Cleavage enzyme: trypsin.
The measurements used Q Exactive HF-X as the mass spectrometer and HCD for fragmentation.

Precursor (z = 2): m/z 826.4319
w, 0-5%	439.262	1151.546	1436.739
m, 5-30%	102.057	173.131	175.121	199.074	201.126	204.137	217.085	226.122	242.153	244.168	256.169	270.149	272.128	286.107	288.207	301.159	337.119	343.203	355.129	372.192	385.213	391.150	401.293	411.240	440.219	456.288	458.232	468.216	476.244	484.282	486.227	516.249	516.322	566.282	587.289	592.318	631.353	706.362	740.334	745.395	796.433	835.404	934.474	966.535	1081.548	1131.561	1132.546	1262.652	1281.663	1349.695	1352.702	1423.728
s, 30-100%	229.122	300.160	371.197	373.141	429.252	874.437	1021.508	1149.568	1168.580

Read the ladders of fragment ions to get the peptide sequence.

A precursor at m/z 826.4319 with charge 2+ means a neutral mass of 1650.849 Da.

y series (read from the C-terminus; start 19.018, water plus a proton):
y2 204.137: +185.119 = tentatively G + K, order unknown
y4 429.252: +225.115 = tentatively P + Q, order unknown
y5 592.318: +163.066 = Y
y6 706.362: +114.044 = N
y7 835.404: +129.042 = E
y8 934.474: +99.070 = V
y9 1081.548: +147.074 = F
y10 1168.580: +87.032 = S
y11 1281.663: +113.083 = L/I
y12 1352.702: +71.039 = A
Subtract the last y ion from the whole peptide (MH+): 299.15 = tentatively L/I + W, order unknown

For the b series, read from the N-terminus and start from a proton (1.007):
b2 229.122: +228.115 = tentatively D + L/I, or E + V, order unknown
b3 300.160: +71.038 = A
b4 371.197: +71.037 = A
b5 484.282: +113.085 = L/I

Combined: [228.115]AALSFVENY[225.115][185.119]. These steps give only the mass of each gap. Any L could be I.

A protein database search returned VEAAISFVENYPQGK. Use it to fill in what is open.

- VE: calculated 228.111, observed 228.115
- PQ: calculated 225.111, observed 225.115
- GK: calculated 185.116, observed 185.119
Whole peptide: calculated 1650.825 Da, measured 1650.849.

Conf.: 99%
Ion assignments:
102.057,Imm-E
201.126,a2+
204.137,y2+
226.122,int. PQ
229.122,b2+
256.169,int. AAI
272.128,int. EAA
300.160,b3+
343.203,a4+
371.197,b4+
385.213,int. EAAI
411.240,y4-H2O+
429.252,y4+
456.288,a5+
484.282,b5+
592.318,y5+
706.362,y6+
835.404,y7+
934.474,y8+
1081.548,y9+
1151.546,y10-NH3+
1168.580,y10+
1281.663,y11+
1352.702,y12+
Probable co-eluting peptide: ESSSIQFENDDLLR, 2+, precursor 826.90. Ions: y1+ 175.121, b2+ 217.085, y2+ 288.207, b4+ 391.150, y3+ 401.293, y4+ 516.322, y5+ 631.353, y6+ 745.395, y7+ 874.437, y8+ 1021.508, y9+ 1149.568, y10+ 1262.652, y11+ 1349.695